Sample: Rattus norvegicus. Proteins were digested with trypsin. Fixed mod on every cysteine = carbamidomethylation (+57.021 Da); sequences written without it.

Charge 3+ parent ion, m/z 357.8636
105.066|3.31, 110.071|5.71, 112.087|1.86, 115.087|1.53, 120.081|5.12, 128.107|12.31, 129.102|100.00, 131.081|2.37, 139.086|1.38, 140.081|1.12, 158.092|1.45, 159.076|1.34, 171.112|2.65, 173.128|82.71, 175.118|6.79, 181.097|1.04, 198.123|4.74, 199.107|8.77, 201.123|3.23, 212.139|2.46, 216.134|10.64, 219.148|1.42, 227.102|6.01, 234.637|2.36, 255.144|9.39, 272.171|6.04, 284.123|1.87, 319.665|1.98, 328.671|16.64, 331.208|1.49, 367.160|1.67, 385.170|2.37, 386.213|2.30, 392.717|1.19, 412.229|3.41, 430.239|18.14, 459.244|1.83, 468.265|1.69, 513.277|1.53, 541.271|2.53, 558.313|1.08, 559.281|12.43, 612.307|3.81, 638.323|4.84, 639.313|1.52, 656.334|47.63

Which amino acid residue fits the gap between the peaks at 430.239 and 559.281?
Measured gap 129.042 versus residue mass 129.043: a match to glutamate (E).

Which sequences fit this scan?
SISKPEGTPR
How sure: confident, 99%

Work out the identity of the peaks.
mz,ion
175.118,y1
272.171,y2
430.239,y4
559.281,y5
656.334,y6
328.671,y6(2+)
392.717,y7(2+)
201.123,b2
158.092,y1-NH3
255.144,y2-NH3
412.229,y4-H2O
541.271,y5-H2O
638.323,y6-H2O
639.313,y6-NH3
319.665,y6-H2O(2+)
173.128,a2
131.081,int. GT-CO
159.076,int. GT
171.112,int. TP-CO
181.097,int. TP-H2O
198.123,int. SK-H2O
199.107,int. TP
216.134,int. SK
227.102,int. PE
284.123,int. PEG
385.170,int. PEGT
112.087,imm(R-NH3)

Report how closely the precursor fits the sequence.
Error -2.8 ppm vs. calculated m/z 357.8646.

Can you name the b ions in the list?
b2.